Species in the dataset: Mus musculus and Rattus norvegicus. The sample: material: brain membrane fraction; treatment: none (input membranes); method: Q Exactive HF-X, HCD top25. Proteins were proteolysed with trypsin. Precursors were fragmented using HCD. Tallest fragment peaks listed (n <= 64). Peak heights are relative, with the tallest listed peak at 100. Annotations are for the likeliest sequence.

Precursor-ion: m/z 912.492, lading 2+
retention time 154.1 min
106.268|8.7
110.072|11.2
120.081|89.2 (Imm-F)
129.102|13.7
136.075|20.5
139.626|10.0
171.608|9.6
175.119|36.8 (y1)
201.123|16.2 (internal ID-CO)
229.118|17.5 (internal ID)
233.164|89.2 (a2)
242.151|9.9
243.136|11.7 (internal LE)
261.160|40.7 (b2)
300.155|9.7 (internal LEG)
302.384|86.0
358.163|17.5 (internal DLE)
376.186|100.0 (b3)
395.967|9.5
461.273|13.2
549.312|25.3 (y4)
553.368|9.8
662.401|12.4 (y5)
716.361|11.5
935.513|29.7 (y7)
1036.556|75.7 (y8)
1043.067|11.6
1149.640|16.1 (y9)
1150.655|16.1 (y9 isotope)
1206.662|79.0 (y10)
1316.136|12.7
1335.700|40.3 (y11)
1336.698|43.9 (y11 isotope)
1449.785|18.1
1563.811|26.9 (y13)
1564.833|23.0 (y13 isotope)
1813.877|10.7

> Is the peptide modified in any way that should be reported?
Yes, it has carbamidomethylation on C9.

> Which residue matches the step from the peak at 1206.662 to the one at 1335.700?
Delta = 129.038; match: glutamate (E) (residue mass 129.043).

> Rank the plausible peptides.
FIDLEGLTC(+57.02)LLNFLR
Assignment confidence: very high
Other possibilities: none

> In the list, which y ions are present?
y1, y4, y5, y7, y8, y9, y10, y11 and y13.

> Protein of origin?
Disheveled-associated activator of morphogenesis 2 (Daam2, Q80U19, Mus musculus), residues 148 to 162.